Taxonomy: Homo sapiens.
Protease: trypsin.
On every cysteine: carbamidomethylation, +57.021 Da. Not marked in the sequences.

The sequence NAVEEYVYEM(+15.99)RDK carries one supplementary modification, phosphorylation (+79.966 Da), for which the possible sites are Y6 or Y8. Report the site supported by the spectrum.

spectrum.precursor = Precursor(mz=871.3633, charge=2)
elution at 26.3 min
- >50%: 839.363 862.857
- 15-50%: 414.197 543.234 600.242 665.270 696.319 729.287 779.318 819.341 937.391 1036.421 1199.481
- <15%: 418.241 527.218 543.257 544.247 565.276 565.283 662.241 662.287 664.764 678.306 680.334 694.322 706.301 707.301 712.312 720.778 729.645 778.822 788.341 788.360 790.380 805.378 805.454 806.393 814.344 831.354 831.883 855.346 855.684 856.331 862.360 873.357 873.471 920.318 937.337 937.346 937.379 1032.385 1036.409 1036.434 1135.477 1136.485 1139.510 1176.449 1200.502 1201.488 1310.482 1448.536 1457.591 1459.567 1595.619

The position is Y8, as in NAVEEYVY(+79.97)EM(+15.99)RDK. b6 at 706.301, y6 at 937.346 and y7 at 1036.421 can be matched with the modification on Y8, but not with it on Y6.

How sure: very high, 99%
Ions assigned: b4 414.197 | y3 418.241 | b5 543.234 | y4 565.276 | y8^2 600.242 | y9^2 664.764 | y9^2 iso1 665.270 | a6 678.306 | y5 694.322 | b6 706.301 | y10-NH3^2 720.778 | y10^2 729.287 | y11^2 778.822 | y11^2 iso1 779.318 | b7-NH3 788.341 | b7 805.378 | y12^2 814.344 | precursor-CH4SO^2 839.363 | precursor-H2O^2 862.360 | precursor-NH3^2 862.857 | y6-NH3 920.318 | y6 937.346 | y7 1036.421 | y8-CH4SO 1135.477 | y8 1199.481 | y10 1457.591 | b12 1595.619